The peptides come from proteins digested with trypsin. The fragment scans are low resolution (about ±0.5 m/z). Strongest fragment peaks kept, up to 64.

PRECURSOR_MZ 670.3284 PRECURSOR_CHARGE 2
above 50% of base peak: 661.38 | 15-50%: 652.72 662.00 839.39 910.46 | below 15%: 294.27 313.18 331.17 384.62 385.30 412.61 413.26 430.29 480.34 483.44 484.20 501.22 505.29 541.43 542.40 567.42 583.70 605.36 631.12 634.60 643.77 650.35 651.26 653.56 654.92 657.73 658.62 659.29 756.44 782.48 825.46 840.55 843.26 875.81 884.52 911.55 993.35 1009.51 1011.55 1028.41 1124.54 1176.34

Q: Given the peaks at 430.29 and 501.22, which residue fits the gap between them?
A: The gap amounts to 70.93; the matching residue is alanine (A) at residue mass 71.04.

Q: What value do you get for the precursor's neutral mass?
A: Take the m/z, subtract 1.00728, multiply what remains by 2, and you get 1338.642 Da.

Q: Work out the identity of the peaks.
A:
* 661.38 = precursor-H2O^2+
* 839.39 = y8
* 910.46 = y9
* 484.20 = b5-NH3
* 413.26 = b4-NH3
* 567.42 = y5
* 756.44 = b8-NH3
* 294.27 = y2
* 1124.54 = y11
* 782.48 = y7
* 1009.51 = y10
* 501.22 = b5
* 911.55 = y9 isotope
* 480.34 = y4
* 430.29 = b4
* 483.44 = b5-H2O
* 840.55 = y8 isotope

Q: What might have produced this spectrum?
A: QSDVAGNTSSVFK (prob. 99%)

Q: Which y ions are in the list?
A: y2, y4, y5, y7, y8, y9, y10 and y11.

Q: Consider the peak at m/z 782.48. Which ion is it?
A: m/z 782.48 is due to y7, that is, the last 7 residues (NTSSVFK), charge 1+.